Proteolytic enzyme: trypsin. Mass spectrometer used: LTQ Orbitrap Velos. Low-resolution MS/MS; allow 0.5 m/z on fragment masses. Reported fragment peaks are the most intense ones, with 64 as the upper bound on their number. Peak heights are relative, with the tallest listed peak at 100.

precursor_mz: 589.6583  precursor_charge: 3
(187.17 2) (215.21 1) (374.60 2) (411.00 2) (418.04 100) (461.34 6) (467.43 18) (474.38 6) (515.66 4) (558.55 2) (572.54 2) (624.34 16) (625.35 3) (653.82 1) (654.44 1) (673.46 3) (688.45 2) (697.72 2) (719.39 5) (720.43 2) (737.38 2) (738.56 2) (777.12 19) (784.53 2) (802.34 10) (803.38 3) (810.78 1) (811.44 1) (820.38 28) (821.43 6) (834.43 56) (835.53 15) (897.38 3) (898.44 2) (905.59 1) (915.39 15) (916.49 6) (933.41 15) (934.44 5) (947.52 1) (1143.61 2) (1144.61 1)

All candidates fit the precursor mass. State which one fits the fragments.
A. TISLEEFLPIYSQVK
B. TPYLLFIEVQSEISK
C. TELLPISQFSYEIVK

A; TISLEEFLPIYSQVK. Matching the b and y ions to the spectrum gives 15 for A, 1 for B and 1 for C.

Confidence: near certain
Fragment assignments: a2 (187.17), y7++ (418.04), y4 (461.34), b8++ (467.43), y8++ (474.38), b9++ (515.66), b10++ (572.54), y5 (624.34), y5 iso1 (625.35), b6 (673.46), y6-H2O (719.39), y6-H2O iso1 (720.43), y6 (737.38), y13++ (777.12), b7 (820.38), b7 iso1 (821.43), y7 (834.43), y7 iso1 (835.53), b8-H2O (915.39), b8-H2O iso1 (916.49), b8 (933.41), b8 iso1 (934.44), y8 (947.52), b10 (1143.61), b10 iso1 (1144.61)